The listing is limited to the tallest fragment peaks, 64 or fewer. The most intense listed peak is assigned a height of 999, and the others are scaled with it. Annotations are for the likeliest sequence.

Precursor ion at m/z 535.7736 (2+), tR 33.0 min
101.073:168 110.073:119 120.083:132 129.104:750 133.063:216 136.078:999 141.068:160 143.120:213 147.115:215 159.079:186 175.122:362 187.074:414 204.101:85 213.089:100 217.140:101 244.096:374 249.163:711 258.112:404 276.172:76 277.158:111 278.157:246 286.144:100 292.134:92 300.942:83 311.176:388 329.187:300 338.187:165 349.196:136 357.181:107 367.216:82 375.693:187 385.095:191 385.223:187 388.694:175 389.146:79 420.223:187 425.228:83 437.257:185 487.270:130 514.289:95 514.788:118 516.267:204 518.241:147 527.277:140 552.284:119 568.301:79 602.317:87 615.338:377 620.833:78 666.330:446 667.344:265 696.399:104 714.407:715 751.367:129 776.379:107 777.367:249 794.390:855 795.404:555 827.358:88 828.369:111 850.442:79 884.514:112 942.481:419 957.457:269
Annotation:
175.122  y1+
338.187  y2+
437.257  y3+
552.284  y4+
666.330  y5+
794.390  y6+
957.457  y7+
277.158  b2+
776.379  y6-H2O+
777.367  y6-NH3+
388.694  y6-H2O++
249.163  a2+
101.073  imm(Q)
136.078  imm(Y)
Candidates, best first:
1) LYQNDVYR (99%)
PTMs: none
Chemical formula: C48H71N13O15
Calculated monoisotopic mass: 1069.5193 Da
Precursor mass error: +12.5 ppm
Cleavages seen: 7 of 7
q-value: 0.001
Protein match: Insulinase family protein (BTBSAS_30147, A0A1D2LKA1)
Position in protein: 165-172
Protein's organism: Brochothrix thermosphacta
Neutral mass: 1069.533 Da
Residues the ladder does not order: none

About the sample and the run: Conditions of this sample: material: bacterial cells; medium: meat simulation medium; time: exponential growth phase. The digesting enzyme was trypsin. MS/MS on Q Exactive HF-X, fragmentation by HCD.